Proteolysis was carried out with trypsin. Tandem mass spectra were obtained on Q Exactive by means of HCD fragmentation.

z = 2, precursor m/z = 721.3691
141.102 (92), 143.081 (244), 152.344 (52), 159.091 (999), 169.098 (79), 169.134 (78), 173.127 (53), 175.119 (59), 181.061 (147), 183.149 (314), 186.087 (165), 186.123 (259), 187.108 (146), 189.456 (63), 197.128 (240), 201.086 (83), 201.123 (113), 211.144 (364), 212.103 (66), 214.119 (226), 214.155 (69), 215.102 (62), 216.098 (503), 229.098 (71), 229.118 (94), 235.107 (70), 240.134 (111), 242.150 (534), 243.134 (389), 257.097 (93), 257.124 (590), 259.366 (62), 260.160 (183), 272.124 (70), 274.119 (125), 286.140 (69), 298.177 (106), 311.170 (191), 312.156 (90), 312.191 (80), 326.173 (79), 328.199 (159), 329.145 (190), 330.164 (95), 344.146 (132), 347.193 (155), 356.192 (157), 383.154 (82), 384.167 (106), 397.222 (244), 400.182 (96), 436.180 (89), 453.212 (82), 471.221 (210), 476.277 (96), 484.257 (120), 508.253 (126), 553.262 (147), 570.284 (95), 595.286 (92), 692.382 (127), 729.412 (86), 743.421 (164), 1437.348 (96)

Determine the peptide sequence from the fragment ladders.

Precursor (2+) at m/z 721.3691: neutral mass 1440.724 Da.

With water plus a proton (19.018) as the starting point, the y ladder from the C-terminus reads:
y2 260.160: +241.142 = a gap that fits L/I + Q (order open)
y3 347.193: +87.033 = S
y ion 743.421: +396.228 = a gap of unknown composition
From the last y ion to the whole peptide (MH+): 698.31 = a gap of unknown composition

b ions read from the N-terminal end; the starting point is a proton (1.007):
b2 143.081: +142.074 = a mass that would fit A + A
b3 257.124: +114.043 = N
b4 356.192: +99.068 = V
b5 471.221: +115.029 = D
b6 570.284: +99.063 = V

Joining the ladders at b 570.284 and y 743.421: 129.03 = E

These singly charged ions give only part of the sequence: <142.074>NVDVE<396.228>S<241.142>.

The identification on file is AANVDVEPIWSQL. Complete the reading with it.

AA accounts for the 142.074 gap (calc. 142.074).
PIW accounts for the 396.228 gap (calc. 396.216).
QL accounts for the 241.142 gap (calc. 241.143).
Total: 1440.725 Da calculated, 1440.724 Da from the precursor.

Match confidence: 0.99
Peak assignments: b2 = 143.08; Imm-W = 159.09; y2-18 = 242.15; y2-17 = 243.13; b3 = 257.12; y2 = 260.16; VEP internal = 326.17; a4 = 328.20; NVD internal = 329.15; y3-17 = 330.16; DVE internal = 344.15; y3 = 347.19; b4 = 356.19; PIW internal = 397.22; ANVD internal = 400.18; b5-18 = 453.21; b5 = 471.22; PIWS internal = 484.26; b6-17 = 553.26; b6 = 570.28; y6 = 743.42